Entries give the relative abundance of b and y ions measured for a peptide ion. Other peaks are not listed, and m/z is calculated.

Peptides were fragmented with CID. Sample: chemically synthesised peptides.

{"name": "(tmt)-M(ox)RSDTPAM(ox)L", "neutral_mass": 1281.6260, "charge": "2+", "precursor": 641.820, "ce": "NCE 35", "moz": [279.137, 368.186, 418.710, 447.227, 502.755, 548.275, 576.273, 735.366, 836.413, 1004.503], "rel_int": [125, 125, 62, 312, 187, 874, 624, 999, 187, 125], "assignment": ["y2", "b4^2", "b5^2", "y4", "b7^2", "y5", "b8^2", "b4", "b5", "b7"]}

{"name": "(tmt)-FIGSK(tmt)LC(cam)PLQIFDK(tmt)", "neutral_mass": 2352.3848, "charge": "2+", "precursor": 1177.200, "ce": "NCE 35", "moz": [376.276, 377.239, 490.323, 491.303, 545.329, 547.344, 632.878, 634.376, 638.371, 737.946, 751.455, 801.976, 858.518, 860.515, 879.514, 904.031, 932.052, 932.542, 989.565, 991.634, 992.598, 1089.651, 1104.718, 1249.681, 1264.749, 1361.802, 1362.765, 1474.886, 1602.944, 1716.028, 1720.023, 1807.055, 1863.097, 1864.077, 1977.161, 1978.124], "rel_int": [420, 100, 60, 70, 10, 30, 40, 40, 190, 50, 150, 130, 80, 40, 110, 90, 40, 210, 619, 260, 70, 529, 350, 300, 370, 30, 180, 150, 330, 200, 40, 30, 130, 290, 200, 999], "assignment": ["y1", "b1", "b2", "y2", "y7^2", "b3", "b7^2", "b4", "y3", "b9^2", "y4", "b10^2", "b11^2", "y10^2", "y5", "y11^2", "b12^2", "y12^2", "b13^2", "b5", "y6", "y7", "b6", "y8", "b7", "b8", "y9", "b9", "b10", "b11", "y10", "y11", "b12", "y12", "y13", "b13"]}

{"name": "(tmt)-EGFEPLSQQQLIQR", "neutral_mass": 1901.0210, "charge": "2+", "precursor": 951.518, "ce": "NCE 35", "moz": [303.178, 359.213, 416.262, 529.346, 557.322, 563.303, 605.849, 657.404, 670.370, 692.345, 772.415, 785.463, 789.398, 902.482, 913.521, 989.514, 1000.553, 1113.637, 1117.573, 1210.690, 1245.631, 1339.733, 1373.690, 1486.801, 1543.823, 1599.858, 1727.917], "rel_int": [20, 100, 120, 40, 10, 240, 10, 80, 10, 669, 20, 290, 80, 210, 80, 60, 190, 40, 70, 999, 60, 150, 70, 120, 160, 50, 80], "assignment": ["y2", "b1", "y3", "y4", "y9^2", "b3", "y10^2", "y5", "y11^2", "b4", "y13^2", "y6", "b5", "b6", "y7", "b7", "y8", "y9", "b8", "y10", "b9", "y11", "b10", "y12", "y13", "b12", "b13"]}

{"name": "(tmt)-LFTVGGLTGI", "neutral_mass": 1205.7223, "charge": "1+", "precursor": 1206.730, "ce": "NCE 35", "moz": [343.254, 490.323, 591.370, 616.366, 690.439, 717.414, 747.460, 804.482, 864.483, 917.566, 1018.613, 1075.635], "rel_int": [30, 170, 340, 10, 470, 10, 280, 569, 40, 999, 909, 340], "assignment": ["b1", "b2", "b3", "y7", "b4", "y8", "b5", "b6", "y9", "b7", "b8", "b9"]}

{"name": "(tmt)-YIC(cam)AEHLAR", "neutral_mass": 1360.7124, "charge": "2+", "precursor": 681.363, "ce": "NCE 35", "moz": [246.156, 248.653, 313.174, 359.240, 393.234, 496.299, 502.247, 506.318, 558.789, 594.308, 625.342, 666.348, 696.379, 737.385, 856.409, 866.428, 969.493, 1003.487, 1116.571, 1187.608], "rel_int": [20, 60, 20, 40, 360, 769, 999, 220, 390, 300, 50, 200, 100, 160, 390, 969, 480, 190, 140, 290], "assignment": ["y2", "y4^2", "y5^2", "y3", "b1", "y4", "b6^2", "b2", "b7^2", "b8^2", "y5", "b3", "y6", "b4", "y7", "b5", "y8", "b6", "b7", "b8"]}

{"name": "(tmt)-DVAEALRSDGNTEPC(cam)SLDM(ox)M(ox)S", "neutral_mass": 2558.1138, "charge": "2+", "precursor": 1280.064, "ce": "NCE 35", "moz": [400.121, 444.266, 515.303, 644.345, 715.382, 794.394, 828.466, 842.921, 875.294, 922.877, 966.452, 972.347, 984.568, 1022.994, 1058.435, 1071.600, 1080.507, 1101.390, 1107.969, 1154.025, 1186.627, 1202.437, 1227.543, 1243.648, 1357.691, 1373.502, 1458.739, 1575.561, 1587.781, 1731.662, 1844.865, 1915.783, 1931.897], "rel_int": [10, 21, 41, 93, 72, 51, 51, 51, 10, 41, 31, 350, 93, 103, 21, 144, 999, 21, 10, 134, 628, 31, 93, 72, 41, 103, 72, 10, 587, 21, 31, 31, 21], "assignment": ["y3", "b2", "b3", "b4", "b5", "b13^2", "b6", "b14^2", "y7", "y16^2", "b16^2", "y8", "b7", "b17^2", "y19^2", "b8", "b18^2", "y9", "y20^2", "b19^2", "b9", "y10", "b20^2", "b10", "b11", "y12", "b12", "y14", "b13", "y15", "b15", "y17", "b16"]}

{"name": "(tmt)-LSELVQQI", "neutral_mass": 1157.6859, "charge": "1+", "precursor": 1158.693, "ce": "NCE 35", "moz": [343.254, 430.286, 559.329, 672.413, 771.481, 816.446, 899.540, 1027.599], "rel_int": [30, 70, 410, 599, 879, 20, 789, 999], "assignment": ["b1", "b2", "b3", "b4", "b5", "y7", "b6", "b7"]}

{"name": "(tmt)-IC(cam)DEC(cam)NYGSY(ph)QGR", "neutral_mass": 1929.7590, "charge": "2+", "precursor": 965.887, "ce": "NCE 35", "moz": [343.254, 360.199, 374.145, 503.285, 592.713, 603.229, 618.312, 690.261, 747.354, 794.763, 907.385, 910.345, 1021.428, 1024.388, 1184.419, 1241.513, 1313.462, 1328.545, 1428.489, 1571.574, 1588.519, 1699.633, 1756.655], "rel_int": [140, 20, 10, 60, 20, 50, 999, 70, 490, 40, 549, 210, 170, 80, 330, 80, 270, 90, 60, 150, 80, 30, 40], "assignment": ["b1", "y3", "y6^2", "b2", "y9^2", "y4", "b3", "y5", "b4", "y12^2", "b5", "y7", "b6", "y8", "y9", "b8", "y10", "b9", "y11", "b10", "y12", "b11", "b12"]}

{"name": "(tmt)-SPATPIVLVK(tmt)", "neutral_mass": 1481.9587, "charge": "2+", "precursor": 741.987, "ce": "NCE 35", "moz": [317.202, 376.276, 414.255, 449.320, 475.344, 485.292, 499.844, 583.889, 586.340, 588.428, 687.497, 796.477, 800.581, 895.545, 897.633, 998.681, 1008.629, 1069.718, 1107.698, 1166.771], "rel_int": [500, 460, 20, 40, 360, 180, 10, 80, 719, 519, 260, 190, 40, 300, 999, 190, 270, 50, 280, 979], "assignment": ["b1", "y1", "b2", "y6^2", "y2", "b3", "y7^2", "y9^2", "b4", "y3", "y4", "b6", "y5", "b7", "y6", "y7", "b8", "y8", "b9", "y9"]}

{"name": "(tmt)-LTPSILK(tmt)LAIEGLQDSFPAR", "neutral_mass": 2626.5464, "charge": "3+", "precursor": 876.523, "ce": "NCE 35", "moz": [343.209, 444.302, 490.277, 577.309, 606.410, 628.387, 662.952, 692.336, 698.471, 741.471, 755.013, 819.534, 820.395, 848.045, 854.555, 887.507, 904.587, 933.479, 944.049, 968.616, 990.500, 1000.591, 1026.130, 1044.107, 1069.646, 1092.633, 1119.543, 1143.180, 1191.706, 1227.225, 1232.627, 1303.664, 1416.748], "rel_int": [159, 136, 999, 568, 159, 23, 273, 68, 454, 136, 341, 500, 136, 159, 386, 23, 136, 45, 45, 113, 318, 45, 908, 45, 136, 454, 159, 409, 23, 91, 136, 136, 91], "assignment": ["y3", "b2", "y4", "y5", "b7^2", "b4", "b8^2", "y6", "b9^2", "b5", "b10^2", "b11^2", "y7", "b12^2", "b6", "y14^2", "b13^2", "y8", "y15^2", "b14^2", "y9", "y16^2", "b15^2", "y17^2", "b16^2", "y18^2", "y10", "b17^2", "b18^2", "b19^2", "y11", "y12", "y13"]}

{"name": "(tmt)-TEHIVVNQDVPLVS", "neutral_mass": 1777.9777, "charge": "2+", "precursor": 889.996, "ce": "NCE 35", "moz": [415.255, 514.324, 575.825, 597.319, 633.338, 660.370, 682.872, 710.403, 731.399, 757.409, 787.941, 809.472, 837.475, 871.452, 908.540, 1022.583, 1150.642, 1265.669, 1364.737], "rel_int": [195, 52, 52, 78, 519, 13, 999, 65, 208, 39, 661, 156, 623, 208, 156, 52, 39, 78, 714], "assignment": ["y4", "y5", "b8^2", "b3", "b9^2", "y12^2", "b10^2", "b4", "b11^2", "y7", "b12^2", "b5", "b13^2", "y8", "b6", "b7", "b8", "b9", "b10"]}